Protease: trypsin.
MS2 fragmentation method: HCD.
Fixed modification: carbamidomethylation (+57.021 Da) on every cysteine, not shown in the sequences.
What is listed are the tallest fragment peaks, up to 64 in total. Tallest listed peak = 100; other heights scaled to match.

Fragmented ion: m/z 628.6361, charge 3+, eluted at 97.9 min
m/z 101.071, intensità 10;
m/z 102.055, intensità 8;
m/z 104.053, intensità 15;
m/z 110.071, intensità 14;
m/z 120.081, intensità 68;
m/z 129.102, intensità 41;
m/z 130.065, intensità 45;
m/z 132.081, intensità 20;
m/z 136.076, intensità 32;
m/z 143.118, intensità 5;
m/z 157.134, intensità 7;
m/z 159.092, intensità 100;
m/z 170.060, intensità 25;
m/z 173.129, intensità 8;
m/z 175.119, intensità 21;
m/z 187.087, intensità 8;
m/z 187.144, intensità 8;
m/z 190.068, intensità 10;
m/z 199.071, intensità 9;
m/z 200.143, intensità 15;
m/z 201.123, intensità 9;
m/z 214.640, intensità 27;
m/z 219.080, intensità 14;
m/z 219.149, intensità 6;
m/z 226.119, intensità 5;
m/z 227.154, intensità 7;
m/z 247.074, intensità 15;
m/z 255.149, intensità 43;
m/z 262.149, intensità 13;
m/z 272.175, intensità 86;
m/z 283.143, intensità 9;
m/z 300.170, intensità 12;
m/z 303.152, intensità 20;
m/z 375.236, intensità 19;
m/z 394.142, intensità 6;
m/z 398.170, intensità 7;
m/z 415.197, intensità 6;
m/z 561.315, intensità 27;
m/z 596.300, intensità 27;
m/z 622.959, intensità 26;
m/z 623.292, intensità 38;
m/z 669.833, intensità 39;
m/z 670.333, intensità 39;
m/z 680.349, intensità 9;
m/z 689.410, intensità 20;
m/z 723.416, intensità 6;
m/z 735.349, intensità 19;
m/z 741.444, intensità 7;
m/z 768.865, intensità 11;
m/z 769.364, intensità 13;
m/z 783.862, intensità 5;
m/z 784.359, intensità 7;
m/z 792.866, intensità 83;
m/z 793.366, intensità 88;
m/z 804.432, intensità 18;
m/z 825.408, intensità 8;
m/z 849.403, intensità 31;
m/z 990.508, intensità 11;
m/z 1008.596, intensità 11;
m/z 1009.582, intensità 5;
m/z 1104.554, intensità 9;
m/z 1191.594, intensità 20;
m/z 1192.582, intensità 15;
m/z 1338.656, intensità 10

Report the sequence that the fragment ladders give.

Precursor m/z = 628.6361, charge = 3+, neutral mass = 1882.886 Da.

y series read C-terminus first; origin at water plus a proton (19.018):
y1 175.119: +156.101 = R
y2 262.149: +87.030 = S
y3 375.236: +113.087 = L/I
y4 561.315: +186.079 = W
y5 689.410: +128.095 = K
y6 804.432: +115.022 = D
y7 990.508: +186.076 = W
y8 1104.554: +114.046 = N
y9 1191.594: +87.040 = S
y10 1338.656: +147.062 = F
Remainder from the last y ion to MH+: 545.24 = an open gap

b ladder from the N-terminus, baseline proton = 1.007:
b2 300.170: +299.163 = maybe L/I + W; order not shown
b3 415.197: +115.027 = D

From b 415.197, y 1338.656 and the neutral mass: 131.05 = M

So far the sequence reads {299.163}DMFSNWDKWLSR, with masses in place of the unread parts. Any L could be I.

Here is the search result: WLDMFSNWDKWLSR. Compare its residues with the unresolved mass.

299.163: WL, 299.163 by calculation
The whole peptide comes to 1882.882 Da, against 1882.886 measured.

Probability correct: 99%
Peak identities:
- y1+, 175.12
- y2+, 262.15
- y3+, 375.24
- y4+, 561.32
- y5+, 689.41
- y6+, 804.43
- y7+, 990.51
- y8+, 1104.55
- y9+, 1191.59
- y9++, 596.30
- y10+, 1338.66
- y10++, 669.83
- y11++, 735.35
- y12++, 792.87
- y13++, 849.40
- b2+, 300.17
- b3+, 415.20
- y12-H2O++, 783.86
- y12-NH3++, 784.36
- a2+, 272.18
- prec-NH3+++, 622.96
- LS-CO internal, 173.13
- LS internal, 201.12
- DM-CO internal, 219.08
- DM internal, 247.07
- DMF internal, 394.14
- M immonium, 104.05
- F immonium, 120.08
- W immonium, 159.09
- prec-NH3+++ M+1, 623.29
- y10++ M+1, 670.33
- y12++ M+1, 793.37